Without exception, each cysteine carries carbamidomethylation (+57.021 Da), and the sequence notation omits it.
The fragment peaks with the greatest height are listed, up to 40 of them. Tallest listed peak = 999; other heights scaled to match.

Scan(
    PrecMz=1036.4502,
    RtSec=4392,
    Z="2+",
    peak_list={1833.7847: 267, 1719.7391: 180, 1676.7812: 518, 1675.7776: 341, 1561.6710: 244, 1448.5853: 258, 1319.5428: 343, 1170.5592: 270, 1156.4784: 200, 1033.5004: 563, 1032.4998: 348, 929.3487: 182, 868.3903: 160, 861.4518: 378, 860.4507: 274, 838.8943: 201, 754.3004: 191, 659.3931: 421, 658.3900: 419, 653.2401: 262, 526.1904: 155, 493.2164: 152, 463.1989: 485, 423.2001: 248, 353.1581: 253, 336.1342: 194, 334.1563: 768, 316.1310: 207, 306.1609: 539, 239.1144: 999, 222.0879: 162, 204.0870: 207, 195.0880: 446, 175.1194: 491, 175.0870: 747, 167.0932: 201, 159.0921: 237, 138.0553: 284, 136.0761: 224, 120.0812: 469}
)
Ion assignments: no assignments
Candidate sequences: unassigned
Observed mass: 2070.886 Da

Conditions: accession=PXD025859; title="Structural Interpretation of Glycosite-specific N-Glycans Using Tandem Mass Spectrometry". Sample conditions: organism: Mus musculus; material: brain; treatment: sialidase. Proteins were proteolysed with trypsin. Instrument: Orbitrap Fusion Lumos, HCD.